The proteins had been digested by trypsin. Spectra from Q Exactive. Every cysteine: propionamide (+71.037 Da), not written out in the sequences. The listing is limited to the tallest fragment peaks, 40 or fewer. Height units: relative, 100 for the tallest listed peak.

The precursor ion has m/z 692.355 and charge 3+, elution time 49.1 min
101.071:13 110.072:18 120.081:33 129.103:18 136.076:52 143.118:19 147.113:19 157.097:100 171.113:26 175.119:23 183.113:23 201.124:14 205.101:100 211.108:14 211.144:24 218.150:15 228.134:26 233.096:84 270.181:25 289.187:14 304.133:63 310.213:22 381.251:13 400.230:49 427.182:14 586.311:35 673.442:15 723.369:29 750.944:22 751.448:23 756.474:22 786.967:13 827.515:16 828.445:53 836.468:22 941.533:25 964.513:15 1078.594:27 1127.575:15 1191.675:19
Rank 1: LNTDYLDLYQLHWPQR
Estimated probability: 70%
Close rivals: LNTDYLDIYQLHWPQR [20%]
Interpreted peaks, taking the likeliest candidate:
m/z 101.071: imm(Q)
m/z 110.072: imm(H)
m/z 136.076: imm(Y)
m/z 175.119: y1
m/z 211.108: b2-NH3
m/z 228.134: b2
m/z 400.230: y3
m/z 427.182: b4-NH3
m/z 586.311: y4
m/z 723.369: y5
m/z 964.513: y7
m/z 1127.575: y8
Apparently also in the isolation window: TMAVVAPLVLHLPAEEIAAK (3+, m/z 691.73): y1 147.113, y2 218.150, b2 233.096, y3 289.187, b3 304.133, y8 828.445, y9 941.533, y10 1078.594, y11 1191.675